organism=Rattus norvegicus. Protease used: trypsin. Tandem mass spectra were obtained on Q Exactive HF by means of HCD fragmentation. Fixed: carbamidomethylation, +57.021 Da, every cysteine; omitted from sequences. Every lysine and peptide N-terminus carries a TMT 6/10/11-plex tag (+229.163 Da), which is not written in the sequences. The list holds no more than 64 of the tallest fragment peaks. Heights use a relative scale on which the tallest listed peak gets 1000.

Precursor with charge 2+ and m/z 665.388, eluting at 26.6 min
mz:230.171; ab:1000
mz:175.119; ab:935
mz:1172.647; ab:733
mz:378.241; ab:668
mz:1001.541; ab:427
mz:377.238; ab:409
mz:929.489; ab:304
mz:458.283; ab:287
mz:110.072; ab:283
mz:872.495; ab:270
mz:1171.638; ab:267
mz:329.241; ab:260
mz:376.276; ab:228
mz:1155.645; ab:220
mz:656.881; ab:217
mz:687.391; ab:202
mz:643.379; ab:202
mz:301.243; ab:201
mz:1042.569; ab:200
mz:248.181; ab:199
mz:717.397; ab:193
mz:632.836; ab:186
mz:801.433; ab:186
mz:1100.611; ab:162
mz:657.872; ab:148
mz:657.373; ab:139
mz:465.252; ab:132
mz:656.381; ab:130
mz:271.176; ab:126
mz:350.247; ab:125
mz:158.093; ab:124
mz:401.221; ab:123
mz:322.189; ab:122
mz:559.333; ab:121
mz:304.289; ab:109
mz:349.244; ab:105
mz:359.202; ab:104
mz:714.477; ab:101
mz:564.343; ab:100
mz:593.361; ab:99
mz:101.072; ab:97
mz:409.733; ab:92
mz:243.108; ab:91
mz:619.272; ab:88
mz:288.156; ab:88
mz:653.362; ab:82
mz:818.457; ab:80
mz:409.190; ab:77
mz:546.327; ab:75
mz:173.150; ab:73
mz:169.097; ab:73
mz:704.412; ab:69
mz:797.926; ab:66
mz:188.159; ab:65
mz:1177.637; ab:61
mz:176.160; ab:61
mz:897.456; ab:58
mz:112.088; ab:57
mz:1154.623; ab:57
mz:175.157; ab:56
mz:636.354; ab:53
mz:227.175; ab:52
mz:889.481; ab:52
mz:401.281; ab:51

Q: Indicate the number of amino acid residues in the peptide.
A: Residue count: 9.

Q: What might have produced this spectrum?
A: {"VETQNQLLR": 0.99}

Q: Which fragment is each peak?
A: 101.072 -> imm. Q | 112.088 -> imm. R-NH3 | 158.093 -> y(1)-NH3 | 175.119 -> y(1) | 230.171 -> tag ion | 271.176 -> y(2)-NH3 | 301.243 -> a(1) | 329.241 -> b(1) | 401.281 -> y(3) | 458.283 -> b(2) | 559.333 -> b(3) | 643.379 -> y(5) | 656.381 -> precursor-H2O++ | 656.881 -> precursor-NH3++ | 687.391 -> b(4) | 801.433 -> b(5) | 872.495 -> y(7) | 929.489 -> b(6) | 1001.541 -> y(8) | 1042.569 -> b(7) | 1155.645 -> b(8)

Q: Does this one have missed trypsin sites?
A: Count: 0.

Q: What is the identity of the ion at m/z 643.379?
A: mz=643.379; ion=y(5); description=the last 5 residues (NQLLR), charge 1+

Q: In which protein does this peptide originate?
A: Dysferlin (Dysf, A0A0G2K7B6), residues 705 to 713.